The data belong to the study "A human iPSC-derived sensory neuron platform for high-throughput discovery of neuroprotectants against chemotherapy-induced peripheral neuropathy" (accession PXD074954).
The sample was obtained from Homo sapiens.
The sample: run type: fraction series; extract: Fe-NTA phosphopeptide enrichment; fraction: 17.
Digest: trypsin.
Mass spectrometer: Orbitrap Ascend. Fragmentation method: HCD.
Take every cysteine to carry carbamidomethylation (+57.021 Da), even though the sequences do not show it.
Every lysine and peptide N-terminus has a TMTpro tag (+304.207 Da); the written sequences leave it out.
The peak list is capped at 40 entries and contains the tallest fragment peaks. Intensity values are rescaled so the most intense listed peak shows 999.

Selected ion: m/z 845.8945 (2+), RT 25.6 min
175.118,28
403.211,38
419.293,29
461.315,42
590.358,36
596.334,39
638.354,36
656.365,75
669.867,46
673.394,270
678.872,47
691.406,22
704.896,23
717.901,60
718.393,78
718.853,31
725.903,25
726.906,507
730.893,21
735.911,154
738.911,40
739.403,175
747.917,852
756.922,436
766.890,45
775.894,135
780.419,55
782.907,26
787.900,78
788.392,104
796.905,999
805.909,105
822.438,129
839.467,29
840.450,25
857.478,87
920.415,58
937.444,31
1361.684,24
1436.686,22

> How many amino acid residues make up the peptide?
Residues: 10.

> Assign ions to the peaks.
175.118 y1
403.211 y3
461.315 b1
590.358 b2
656.365 y5
673.394 b3-H3PO4
796.905 parent-H3PO4²⁺
822.438 y7-H3PO4
920.415 y7
937.444 b5-H3PO4

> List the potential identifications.
RET(ph)PS(ph)PRPMR
Match confidence: secure, 99%